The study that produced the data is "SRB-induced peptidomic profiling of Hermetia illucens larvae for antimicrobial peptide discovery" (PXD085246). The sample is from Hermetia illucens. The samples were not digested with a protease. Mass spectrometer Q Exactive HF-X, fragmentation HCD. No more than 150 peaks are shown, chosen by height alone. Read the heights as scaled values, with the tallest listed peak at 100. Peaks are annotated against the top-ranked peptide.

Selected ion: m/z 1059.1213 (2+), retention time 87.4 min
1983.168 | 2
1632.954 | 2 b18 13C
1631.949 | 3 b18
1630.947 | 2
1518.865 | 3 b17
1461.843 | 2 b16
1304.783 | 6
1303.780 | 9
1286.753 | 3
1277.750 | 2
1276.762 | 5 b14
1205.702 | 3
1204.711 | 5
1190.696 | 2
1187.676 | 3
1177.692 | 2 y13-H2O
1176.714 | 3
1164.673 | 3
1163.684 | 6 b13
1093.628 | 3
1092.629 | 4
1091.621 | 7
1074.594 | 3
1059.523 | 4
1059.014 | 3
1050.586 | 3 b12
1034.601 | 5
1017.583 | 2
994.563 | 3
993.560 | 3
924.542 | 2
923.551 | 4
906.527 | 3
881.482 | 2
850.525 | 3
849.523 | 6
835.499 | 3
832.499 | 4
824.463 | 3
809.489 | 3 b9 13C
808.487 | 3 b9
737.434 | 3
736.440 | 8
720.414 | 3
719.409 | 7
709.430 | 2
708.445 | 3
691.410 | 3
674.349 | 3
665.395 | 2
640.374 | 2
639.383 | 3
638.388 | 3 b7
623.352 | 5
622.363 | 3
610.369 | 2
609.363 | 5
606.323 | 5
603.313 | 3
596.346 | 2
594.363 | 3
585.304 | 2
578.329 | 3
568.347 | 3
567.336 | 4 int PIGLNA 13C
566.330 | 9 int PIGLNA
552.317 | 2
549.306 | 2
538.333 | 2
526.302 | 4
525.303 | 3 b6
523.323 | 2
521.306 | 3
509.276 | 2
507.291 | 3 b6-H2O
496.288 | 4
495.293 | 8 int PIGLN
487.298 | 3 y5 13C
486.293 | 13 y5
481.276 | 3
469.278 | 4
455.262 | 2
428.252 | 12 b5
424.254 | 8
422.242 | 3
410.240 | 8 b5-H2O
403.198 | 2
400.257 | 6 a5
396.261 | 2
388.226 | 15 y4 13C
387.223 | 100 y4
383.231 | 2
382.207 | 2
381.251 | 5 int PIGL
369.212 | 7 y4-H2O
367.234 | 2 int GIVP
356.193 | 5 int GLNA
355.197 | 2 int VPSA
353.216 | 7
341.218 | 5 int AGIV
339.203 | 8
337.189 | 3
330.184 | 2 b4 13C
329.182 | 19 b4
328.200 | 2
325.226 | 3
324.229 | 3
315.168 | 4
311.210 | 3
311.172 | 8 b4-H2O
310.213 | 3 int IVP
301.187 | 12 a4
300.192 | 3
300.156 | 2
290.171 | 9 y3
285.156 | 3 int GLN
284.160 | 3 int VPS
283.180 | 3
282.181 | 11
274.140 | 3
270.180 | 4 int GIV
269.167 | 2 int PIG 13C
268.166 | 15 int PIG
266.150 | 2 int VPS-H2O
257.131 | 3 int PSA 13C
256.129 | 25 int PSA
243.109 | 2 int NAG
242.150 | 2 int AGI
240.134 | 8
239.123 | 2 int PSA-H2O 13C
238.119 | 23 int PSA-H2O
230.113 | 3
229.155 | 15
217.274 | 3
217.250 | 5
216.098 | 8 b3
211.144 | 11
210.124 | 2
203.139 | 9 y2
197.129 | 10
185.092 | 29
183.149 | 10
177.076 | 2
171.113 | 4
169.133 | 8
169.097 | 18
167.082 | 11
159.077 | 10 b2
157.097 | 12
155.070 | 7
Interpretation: SAGIVPIGLNAGIIGQGIVPSAL - uncertain, 50%; or SAGIVPIGLNAGILGQGIVPSAL - uncertain, 50%
These differ only by I and L, which have the same mass.
Precursor neutral mass: 2116.228 Da